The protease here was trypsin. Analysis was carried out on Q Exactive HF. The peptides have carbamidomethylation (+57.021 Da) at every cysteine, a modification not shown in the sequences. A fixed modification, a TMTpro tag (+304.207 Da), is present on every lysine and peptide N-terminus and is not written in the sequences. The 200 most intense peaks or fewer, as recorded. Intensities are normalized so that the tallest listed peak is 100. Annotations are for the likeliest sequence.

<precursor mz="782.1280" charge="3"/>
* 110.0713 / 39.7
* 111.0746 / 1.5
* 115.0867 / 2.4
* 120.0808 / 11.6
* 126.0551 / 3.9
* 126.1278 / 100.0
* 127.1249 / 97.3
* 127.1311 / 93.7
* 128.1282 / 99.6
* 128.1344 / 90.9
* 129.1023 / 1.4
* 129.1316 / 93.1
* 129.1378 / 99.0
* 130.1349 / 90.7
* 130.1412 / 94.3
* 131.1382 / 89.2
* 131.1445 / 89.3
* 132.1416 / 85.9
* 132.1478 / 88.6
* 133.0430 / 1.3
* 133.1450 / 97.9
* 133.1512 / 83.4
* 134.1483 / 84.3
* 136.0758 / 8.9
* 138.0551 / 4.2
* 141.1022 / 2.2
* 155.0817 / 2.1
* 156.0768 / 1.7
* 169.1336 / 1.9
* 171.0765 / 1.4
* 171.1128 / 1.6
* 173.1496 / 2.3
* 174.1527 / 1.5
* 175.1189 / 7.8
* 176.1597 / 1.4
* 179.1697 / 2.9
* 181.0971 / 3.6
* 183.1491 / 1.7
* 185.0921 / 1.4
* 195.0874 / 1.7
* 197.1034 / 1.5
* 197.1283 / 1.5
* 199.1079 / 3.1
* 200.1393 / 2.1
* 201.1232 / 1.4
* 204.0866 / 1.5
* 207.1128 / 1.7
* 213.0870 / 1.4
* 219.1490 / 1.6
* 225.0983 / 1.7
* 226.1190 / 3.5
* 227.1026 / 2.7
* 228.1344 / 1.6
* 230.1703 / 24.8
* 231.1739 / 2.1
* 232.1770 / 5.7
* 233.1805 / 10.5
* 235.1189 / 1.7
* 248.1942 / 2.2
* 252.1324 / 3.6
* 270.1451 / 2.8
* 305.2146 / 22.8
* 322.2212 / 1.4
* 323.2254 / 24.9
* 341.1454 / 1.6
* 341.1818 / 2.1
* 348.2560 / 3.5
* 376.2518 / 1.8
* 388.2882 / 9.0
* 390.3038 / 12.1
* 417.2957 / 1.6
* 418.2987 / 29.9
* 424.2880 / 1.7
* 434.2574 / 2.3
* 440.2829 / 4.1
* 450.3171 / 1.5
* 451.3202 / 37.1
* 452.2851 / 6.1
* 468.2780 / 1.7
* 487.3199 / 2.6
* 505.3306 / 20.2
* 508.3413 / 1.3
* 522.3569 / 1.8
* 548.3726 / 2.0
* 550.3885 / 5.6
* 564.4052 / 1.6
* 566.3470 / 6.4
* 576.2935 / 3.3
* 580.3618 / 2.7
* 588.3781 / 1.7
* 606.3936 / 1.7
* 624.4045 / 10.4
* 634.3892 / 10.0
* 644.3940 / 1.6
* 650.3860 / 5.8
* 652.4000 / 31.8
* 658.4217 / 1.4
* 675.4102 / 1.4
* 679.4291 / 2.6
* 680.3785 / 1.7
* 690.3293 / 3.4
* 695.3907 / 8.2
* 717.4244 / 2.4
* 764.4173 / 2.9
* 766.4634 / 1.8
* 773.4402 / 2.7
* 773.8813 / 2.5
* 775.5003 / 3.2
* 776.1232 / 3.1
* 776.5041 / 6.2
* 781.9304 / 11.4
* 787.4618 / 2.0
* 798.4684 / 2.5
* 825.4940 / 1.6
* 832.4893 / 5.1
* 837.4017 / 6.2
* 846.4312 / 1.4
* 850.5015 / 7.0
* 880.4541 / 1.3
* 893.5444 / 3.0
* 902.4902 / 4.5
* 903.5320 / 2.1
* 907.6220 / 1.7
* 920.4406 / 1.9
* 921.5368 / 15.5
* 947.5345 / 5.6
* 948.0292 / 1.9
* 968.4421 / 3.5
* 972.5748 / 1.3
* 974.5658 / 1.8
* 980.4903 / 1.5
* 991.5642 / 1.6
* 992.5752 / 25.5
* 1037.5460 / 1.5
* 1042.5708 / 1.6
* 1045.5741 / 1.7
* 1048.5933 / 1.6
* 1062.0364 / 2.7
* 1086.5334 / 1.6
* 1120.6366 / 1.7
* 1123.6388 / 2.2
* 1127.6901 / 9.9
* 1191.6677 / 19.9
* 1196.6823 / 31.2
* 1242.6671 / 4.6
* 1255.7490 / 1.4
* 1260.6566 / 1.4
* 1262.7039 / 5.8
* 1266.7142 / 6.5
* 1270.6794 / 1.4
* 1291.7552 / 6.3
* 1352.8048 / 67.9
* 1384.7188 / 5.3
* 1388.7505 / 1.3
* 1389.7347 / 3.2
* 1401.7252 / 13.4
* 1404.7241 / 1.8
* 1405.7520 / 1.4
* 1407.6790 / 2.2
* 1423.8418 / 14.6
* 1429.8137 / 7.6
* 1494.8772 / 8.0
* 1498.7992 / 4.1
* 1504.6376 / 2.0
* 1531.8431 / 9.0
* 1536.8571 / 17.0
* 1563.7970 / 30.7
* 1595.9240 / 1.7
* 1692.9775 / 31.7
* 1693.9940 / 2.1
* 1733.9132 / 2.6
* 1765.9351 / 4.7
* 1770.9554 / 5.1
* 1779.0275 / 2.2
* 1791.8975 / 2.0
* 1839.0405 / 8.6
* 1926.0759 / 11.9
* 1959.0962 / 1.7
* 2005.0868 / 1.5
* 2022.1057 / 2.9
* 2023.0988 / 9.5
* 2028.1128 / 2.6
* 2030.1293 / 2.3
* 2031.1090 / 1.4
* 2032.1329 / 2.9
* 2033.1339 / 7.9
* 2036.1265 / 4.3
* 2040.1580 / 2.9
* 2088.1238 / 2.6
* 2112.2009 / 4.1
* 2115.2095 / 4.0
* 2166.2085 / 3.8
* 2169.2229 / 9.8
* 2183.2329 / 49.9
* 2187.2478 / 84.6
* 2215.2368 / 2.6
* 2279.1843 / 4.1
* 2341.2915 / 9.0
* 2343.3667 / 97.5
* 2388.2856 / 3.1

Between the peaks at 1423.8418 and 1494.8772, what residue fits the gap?
The step is 71.0354; alanine (A) has residue mass 71.0371 and matches it.

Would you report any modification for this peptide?
Nope.

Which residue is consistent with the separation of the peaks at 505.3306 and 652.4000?
The gap comes to 147.0694. The residue that fits is phenylalanine (F), residue mass 147.0684.

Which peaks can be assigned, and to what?
451.3202 is y1, 566.3470 is y2, 695.3907 is y3, 1127.6901 is y4, 1255.7490 is y5, 1352.8048 is y6, 1423.8418 is y7, 1494.8772 is y8, 1595.9240 is y9, 798.4684 is y9^2+, 1692.9775 is y10, 418.2987 is b1, 505.3306 is b2, 652.4000 is b3, 850.5015 is b5, 921.5368 is b6, 992.5752 is b7, 825.4940 is b10^2+, 1779.0275 is b11, 947.5345 is b12^2+, 487.3199 is b2-H2O, 634.3892 is b3-H2O, 832.4893 is b5-H2O, 903.5320 is b6-H2O, 974.5658 is b7-H2O, 390.3038 is a1, 624.4045 is a3, 893.5444 is a6, 776.1232 is p-H2O^3+, 252.1324 is PTA-H2O internal, 270.1451 is PTA internal, 341.1818 is PTAA internal, 658.4217 is PQK internal, 787.4618 is PQKE internal, 902.4902 is PQKED internal, 120.0808 is imm(F), 305.2146 is intact tag, 126.1278 is reporter, 127.1249 is reporter, 127.1311 is reporter, 128.1282 is reporter, 128.1344 is reporter, 129.1316 is reporter, 129.1378 is reporter, 130.1349 is reporter, 130.1412 is reporter, 131.1382 is reporter, 131.1445 is reporter, 132.1416 is reporter, 132.1478 is reporter, 133.1450 is reporter, 133.1512 is reporter, 134.1483 is reporter, 948.0292 is b12^2+ 13C, 1693.9940 is y10 13C

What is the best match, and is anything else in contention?
ISFPTAAPQKEDK
Confidence: almost certain, 99%

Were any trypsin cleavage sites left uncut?
Total missed: 1 (after K10).

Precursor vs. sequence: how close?
theoretical_mz=782.1279; error=+0.1 ppm.